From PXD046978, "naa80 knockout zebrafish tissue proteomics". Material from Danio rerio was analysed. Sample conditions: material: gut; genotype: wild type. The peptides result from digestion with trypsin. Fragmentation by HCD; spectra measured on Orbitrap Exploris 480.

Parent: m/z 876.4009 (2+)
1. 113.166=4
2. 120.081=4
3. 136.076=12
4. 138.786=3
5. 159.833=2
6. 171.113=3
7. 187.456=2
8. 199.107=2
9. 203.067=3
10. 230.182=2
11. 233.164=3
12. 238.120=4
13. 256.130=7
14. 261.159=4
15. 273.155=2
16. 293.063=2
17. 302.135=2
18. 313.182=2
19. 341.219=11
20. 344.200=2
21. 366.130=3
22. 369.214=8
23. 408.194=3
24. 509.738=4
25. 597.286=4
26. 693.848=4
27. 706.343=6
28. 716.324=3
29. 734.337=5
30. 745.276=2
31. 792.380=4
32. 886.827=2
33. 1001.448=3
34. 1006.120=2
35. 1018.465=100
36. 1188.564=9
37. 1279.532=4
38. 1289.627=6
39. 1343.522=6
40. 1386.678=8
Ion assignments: 792.380 = y7 | 1018.465 = y9 | 509.738 = y9++ | 1188.564 = y11 | 1289.627 = y12 | 1386.678 = y13 | 693.848 = y13++ | 203.067 = b2 | 366.130 = b3 | 734.337 = b7 | 1001.448 = y9-NH3 | 716.324 = b7-H2O | 706.343 = a7 | 171.113 = int(GI) | 199.107 = int(PT) | 238.120 = int(PTG-H2O) | 256.130 = int(PTG) | 369.214 = int(PTGI) | 136.076 = imm(Y)
Call: SDYPTGIPEC[Carbamidomethyl]GTDALR, probability 0.90
PTMs: carbamidomethylation on C10
Calculated monoisotopic mass: 1750.7832 Da
Mass error: +2.3 ppm
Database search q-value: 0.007
Species: Danio rerio
Observed mass: 1750.787 Da
Residues whose order the peaks leave open: S1-D2, G6-I7, P8-E9, C10-R16